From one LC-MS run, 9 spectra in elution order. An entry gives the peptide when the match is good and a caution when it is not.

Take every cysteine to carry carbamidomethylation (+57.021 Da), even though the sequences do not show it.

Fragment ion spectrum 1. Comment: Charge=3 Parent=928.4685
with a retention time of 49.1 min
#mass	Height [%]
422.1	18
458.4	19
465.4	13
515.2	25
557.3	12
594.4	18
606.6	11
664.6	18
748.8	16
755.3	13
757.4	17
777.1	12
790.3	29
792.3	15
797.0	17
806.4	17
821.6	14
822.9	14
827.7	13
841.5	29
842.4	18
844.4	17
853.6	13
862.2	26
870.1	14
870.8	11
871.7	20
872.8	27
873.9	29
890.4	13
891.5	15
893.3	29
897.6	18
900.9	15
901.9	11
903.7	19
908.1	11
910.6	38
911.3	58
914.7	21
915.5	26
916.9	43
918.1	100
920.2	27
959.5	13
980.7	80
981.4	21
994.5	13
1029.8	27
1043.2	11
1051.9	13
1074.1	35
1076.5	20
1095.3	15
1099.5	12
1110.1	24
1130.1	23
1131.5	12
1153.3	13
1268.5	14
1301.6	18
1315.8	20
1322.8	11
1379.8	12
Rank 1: YSDNGTSVSSVNFPEVALPSHPGKHR selected as M+1
Confidence: toss-up, 40%
Close rivals: YSDNGTSVSSVN(deam)FPEVALPSHPGKHR, long shot, 10%
The extra dalton could be deamidation or an isotope peak.
Assignments for the first candidate: 458.4 [y8^2+], 594.4 [y5], 664.6 [y12^2+], 806.4 [b8-H2O or y23^3+], 893.3 [y16^2+ or b9-H2O], 897.6 [y8-H2O], 911.3 [b9], 915.5 [y8], 981.4 [b10-NH3], 1029.8 [y19^2+], 1095.3 [b21^2+], 1099.5 [y10]

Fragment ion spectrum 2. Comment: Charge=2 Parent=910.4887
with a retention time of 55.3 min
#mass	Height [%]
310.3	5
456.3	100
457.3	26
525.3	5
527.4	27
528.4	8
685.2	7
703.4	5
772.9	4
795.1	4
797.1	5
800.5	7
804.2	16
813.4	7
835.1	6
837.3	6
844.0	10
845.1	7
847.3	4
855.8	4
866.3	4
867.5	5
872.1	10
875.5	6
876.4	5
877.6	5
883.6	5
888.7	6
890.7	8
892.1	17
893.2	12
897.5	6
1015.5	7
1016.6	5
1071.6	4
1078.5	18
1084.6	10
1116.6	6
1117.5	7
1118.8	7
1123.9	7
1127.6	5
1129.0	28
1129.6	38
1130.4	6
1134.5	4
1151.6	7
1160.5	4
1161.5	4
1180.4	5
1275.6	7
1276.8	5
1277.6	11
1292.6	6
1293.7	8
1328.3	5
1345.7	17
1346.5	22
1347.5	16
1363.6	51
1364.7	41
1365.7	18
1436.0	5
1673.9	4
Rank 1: IVTAASCTTNCLAPLVK selected as M+1
Confidence: very likely, 90%
Close rivals: IVTAASCTTN(deam)CLAPLVK, long shot, 10%
The extra dalton could be deamidation or an isotope peak.
Molecular formula: C77H135N21O25S2; Calculated mass: 1817.9379 Da; Backbone bonds with an ion: 6 of 16; Order taken from the database: I1-V2, T3-A5, S6-C7, T9-N10, C11-L12, A13-K17
Assignments for the first candidate: 456.3 [y4 or b5], 525.3 [b6-H2O], 527.4 [y5], 528.4 [y5 13C], 703.4 [b7], 800.5 [y7], 804.2 [y15^2+], 897.5 [y8-NH3], 1015.5 [y9], 1016.6 [y9 13C], 1116.6 [y10], 1151.6 [a11], 1161.5 [b11-H2O], 1275.6 [b12-NH3], 1276.8 [b12-NH3 13C], 1292.6 [b12], 1345.7 [b13-H2O or y12-H2O], 1346.5 [b13-NH3], 1347.5 [b13-NH3 13C], 1363.6 [y12], 1364.7 [y12 13C]

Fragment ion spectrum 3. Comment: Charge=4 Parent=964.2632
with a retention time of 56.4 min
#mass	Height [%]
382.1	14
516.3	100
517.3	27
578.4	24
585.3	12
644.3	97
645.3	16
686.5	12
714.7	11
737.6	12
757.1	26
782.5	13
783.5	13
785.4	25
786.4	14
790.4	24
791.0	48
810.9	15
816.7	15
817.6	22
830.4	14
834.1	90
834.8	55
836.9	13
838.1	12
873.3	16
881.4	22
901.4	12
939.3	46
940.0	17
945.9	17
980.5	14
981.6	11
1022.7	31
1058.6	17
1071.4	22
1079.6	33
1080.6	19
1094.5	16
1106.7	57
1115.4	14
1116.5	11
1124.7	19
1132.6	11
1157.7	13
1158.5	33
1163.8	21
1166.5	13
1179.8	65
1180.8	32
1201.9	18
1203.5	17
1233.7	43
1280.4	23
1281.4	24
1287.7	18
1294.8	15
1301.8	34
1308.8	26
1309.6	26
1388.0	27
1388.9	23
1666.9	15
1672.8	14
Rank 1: HIDPDGFVVVSAGPTVEQ(deam)KPLPPPTAPAERPAVTPEH
Confidence: toss-up, 45%
Close rivals: HIDPDGFVVVSAGPTVEQKPLPPPTAPAERPAVTPEH selected as M+1, toss-up, 40%
The extra dalton could be deamidation or an isotope peak.
Assignments for the first candidate: 382.1 [y3], 578.4 [b5], 782.5 [b7], 785.4 [y15^2+], 834.1 [y16^2+], 873.3 [y25^3+], 881.4 [b8], 939.3 [y18^2+], 980.5 [b9], 1079.6 [b10], 1080.6 [b10 13C], 1094.5 [b21^2+], 1106.7 [y10], 1158.5 [b34^3+], 1163.8 [y34^3+], 1166.5 [b11], 1203.5 [y11], 1294.8 [b13], 1666.9 [y16]

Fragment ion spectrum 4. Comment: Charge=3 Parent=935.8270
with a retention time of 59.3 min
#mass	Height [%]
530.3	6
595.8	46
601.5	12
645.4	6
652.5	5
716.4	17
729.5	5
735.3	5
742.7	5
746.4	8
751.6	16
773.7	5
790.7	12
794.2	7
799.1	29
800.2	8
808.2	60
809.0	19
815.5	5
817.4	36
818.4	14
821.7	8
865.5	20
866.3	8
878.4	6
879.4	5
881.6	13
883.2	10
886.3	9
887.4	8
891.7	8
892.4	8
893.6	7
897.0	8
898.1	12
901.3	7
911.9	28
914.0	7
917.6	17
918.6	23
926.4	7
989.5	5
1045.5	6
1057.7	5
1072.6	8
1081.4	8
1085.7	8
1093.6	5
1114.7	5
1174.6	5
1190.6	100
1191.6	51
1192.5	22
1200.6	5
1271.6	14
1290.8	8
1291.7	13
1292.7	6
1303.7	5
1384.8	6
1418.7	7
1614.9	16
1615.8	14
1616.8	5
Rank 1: AKIELSSSQQTDVNLPYITADQTGPK selected as M+1
Confidence: toss-up, 45%
Close rivals: AKIELSSSQQTDVN(deam)LPYITADQTGPK, long shot, 35%; AKIELSSSQQ(deam)TDVNLPYITADQTGPK, long shot, 5%
Assignments for the first candidate: 530.3 [y5], 595.8 [y11^2+], 645.4 [y6], 652.5 [y12^2+], 716.4 [y7], 729.5 [b7], 751.6 [b14^2+], 799.1 [b15-H2O^2+], 808.2 [b15^2+], 817.4 [y8], 818.4 [y8 13C], 911.9 [y25^3+], 1072.6 [b10], 1093.6 [y10], 1190.6 [y11], 1191.6 [y11 13C], 1271.6 [b12-NH3], 1303.7 [y12], 1614.9 [b15], 1615.8 [b15 13C]

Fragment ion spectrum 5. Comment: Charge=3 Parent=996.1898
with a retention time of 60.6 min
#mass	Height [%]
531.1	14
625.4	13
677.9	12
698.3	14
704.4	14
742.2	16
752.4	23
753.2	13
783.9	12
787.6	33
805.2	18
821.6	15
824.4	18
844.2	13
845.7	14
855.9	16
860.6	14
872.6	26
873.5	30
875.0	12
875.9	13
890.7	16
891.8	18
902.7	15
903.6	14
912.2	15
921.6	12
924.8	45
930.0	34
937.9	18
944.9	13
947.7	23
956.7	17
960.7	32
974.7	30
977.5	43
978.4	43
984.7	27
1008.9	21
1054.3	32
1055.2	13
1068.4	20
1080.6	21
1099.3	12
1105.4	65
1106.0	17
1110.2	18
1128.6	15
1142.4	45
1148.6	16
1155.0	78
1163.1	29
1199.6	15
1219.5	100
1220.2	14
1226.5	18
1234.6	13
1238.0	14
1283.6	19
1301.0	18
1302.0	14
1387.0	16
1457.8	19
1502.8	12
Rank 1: LTNGYEVTSYIGGEGHN(deam)LQEHSVVLIR
Confidence: toss-up, 60%
Close rivals: LTNGYEVTSYIGGEGHNLQEHSVVLIR selected as M+1, long shot, 10%
The extra dalton could be deamidation or an isotope peak.
Assignments for the first candidate: 873.5 [y16^2+], 924.8 [y25^3+], 930.0 [y17^2+], 1080.6 [y9], 1105.4 [y20^2+], 1128.6 [b10], 1155.0 [y21^2+], 1219.5 [y22^2+], 1301.0 [y23^2+], 1387.0 [y25^2+], 1502.8 [y13]

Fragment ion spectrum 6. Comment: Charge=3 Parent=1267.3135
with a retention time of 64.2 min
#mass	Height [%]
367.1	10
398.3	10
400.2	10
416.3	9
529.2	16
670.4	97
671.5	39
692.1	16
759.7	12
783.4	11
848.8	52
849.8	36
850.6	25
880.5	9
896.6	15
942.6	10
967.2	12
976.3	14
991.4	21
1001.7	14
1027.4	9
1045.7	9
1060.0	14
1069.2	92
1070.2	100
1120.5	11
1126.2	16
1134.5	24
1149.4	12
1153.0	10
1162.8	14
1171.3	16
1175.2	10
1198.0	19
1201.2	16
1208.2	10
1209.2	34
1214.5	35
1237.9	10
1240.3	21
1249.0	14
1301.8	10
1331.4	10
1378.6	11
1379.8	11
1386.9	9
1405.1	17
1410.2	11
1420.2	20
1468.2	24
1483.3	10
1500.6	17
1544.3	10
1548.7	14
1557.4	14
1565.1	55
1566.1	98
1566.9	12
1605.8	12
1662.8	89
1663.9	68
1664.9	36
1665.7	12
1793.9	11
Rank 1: GREVLDSRGNPTVEADVILDNGIIGSACAPSGASTGSR selected as M+1
Confidence: toss-up, 45%
Close rivals: GREVLDSRGNPTVEADVLLDNGIIGSACAPSGASTGSR selected as M+1, long shot, 15%
I/L variants: identical fragment masses.
Assignments for the first candidate: 670.4 [b6], 671.5 [b6 13C], 848.8 [b16^2+], 880.5 [y19-H2O^2+], 1060.0 [b20-H2O^2+], 1069.2 [b20^2+], 1126.2 [b21^2+], 1153.0 [y35^3+], 1209.2 [b37^3+], 1378.6 [y15], 1379.8 [y15 13C], 1548.7 [y17], 1565.1 [y32^2+], 1662.8 [y18], 1663.9 [y18 13C], 1793.9 [y36^2+]

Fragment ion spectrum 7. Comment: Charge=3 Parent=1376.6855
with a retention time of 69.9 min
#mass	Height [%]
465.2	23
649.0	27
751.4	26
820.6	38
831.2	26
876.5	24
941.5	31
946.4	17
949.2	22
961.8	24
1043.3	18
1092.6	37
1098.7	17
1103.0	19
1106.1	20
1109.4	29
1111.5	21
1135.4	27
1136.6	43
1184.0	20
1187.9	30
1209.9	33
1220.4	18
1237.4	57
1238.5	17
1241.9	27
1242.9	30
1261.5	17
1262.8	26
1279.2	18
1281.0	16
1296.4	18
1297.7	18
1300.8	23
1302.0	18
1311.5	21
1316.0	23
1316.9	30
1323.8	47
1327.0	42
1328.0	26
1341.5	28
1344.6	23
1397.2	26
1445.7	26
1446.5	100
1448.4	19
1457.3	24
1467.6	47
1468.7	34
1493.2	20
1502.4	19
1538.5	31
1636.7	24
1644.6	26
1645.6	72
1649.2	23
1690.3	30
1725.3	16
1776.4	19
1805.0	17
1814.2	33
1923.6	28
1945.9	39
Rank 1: YPTAGSSSSAEAQPFYVNSPYGITLAHNGNLTNVDQLSR selected as M+1
Confidence: likely, 65%
Close rivals: YPTAGSSSSAEAQPFYVNSPYGITLAHN(deam)GNLTNVDQLSR, long shot, 15%; YPTAGSSSSAEAQPFYVNSPYGITLAHNGN(deam)LTNVDQLSR, long shot, 5%
The extra dalton could be deamidation or an isotope peak.
Assignments for the first candidate: 751.4 [b8 or y21-H2O^3+], 831.2 [y7], 1043.3 [y19^2+], 1103.0 [b21^2+], 1109.4 [b12], 1135.4 [y21^2+], 1187.9 [b23^2+], 1220.4 [b13-NH3], 1237.4 [b13], 1241.9 [y23^2+], 1323.8 [y24^2+], 1397.2 [y25^2+], 1445.7 [y26^2+], 1467.6 [y13], 1468.7 [y13 13C], 1538.5 [y14], 1644.6 [b16], 1645.6 [y30^2+], 1649.2 [b32^2+]

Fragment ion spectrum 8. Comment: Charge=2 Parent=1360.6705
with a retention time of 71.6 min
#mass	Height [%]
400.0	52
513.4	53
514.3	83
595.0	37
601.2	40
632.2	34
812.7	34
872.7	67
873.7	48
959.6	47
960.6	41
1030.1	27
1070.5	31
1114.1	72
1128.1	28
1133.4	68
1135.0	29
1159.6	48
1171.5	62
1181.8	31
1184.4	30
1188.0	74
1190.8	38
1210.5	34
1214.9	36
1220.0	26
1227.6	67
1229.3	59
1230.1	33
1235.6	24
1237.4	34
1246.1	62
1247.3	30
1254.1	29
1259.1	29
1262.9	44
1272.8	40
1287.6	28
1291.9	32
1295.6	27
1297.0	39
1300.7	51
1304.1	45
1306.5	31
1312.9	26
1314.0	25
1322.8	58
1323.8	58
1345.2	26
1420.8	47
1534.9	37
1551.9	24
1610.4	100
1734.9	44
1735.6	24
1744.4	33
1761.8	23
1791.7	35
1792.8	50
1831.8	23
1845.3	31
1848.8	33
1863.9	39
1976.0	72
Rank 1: none found

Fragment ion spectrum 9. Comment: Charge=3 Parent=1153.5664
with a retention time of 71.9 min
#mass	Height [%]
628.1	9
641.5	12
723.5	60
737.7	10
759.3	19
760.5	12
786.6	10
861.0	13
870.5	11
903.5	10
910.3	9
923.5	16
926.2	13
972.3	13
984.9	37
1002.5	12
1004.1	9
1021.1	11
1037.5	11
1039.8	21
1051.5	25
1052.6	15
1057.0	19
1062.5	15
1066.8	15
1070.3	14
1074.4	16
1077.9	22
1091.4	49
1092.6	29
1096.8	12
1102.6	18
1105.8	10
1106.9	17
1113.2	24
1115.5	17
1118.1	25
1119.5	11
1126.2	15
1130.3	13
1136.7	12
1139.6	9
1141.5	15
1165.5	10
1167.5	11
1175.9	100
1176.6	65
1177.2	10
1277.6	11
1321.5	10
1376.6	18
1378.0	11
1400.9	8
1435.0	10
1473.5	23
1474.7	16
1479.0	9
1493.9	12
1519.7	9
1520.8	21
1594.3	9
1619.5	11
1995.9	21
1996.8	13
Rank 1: N(deam)IAYGEADAMVAGGAEMAACGLGIGGFGAARALSTR selected as M+1
Confidence: long shot, 25%
Assignments: 903.5 [y19^2+], 1037.5 [b10], 1091.4 [b23^2+], 1106.9 [y11], 1119.5 [b11-NH3], 1126.2 [y24^2+], 1167.5 [b25-H2O^2+], 1176.6 [b25^2+], 1321.5 [b14], 1378.0 [b30^2+]

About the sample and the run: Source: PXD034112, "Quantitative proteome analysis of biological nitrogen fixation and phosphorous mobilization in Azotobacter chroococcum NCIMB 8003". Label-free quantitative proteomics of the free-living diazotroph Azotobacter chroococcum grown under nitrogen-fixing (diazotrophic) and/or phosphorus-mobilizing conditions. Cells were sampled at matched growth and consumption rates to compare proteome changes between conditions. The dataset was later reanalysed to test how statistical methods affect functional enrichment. Experimental condition: organism: Azotobacter chroococcum; strain: NCIMB 8003; material: cells. Enzyme used for proteolysis: trypsin. Acquisition: CID on Orbitrap Fusion. Low-resolution MS/MS; allow 0.5 m/z on fragment masses.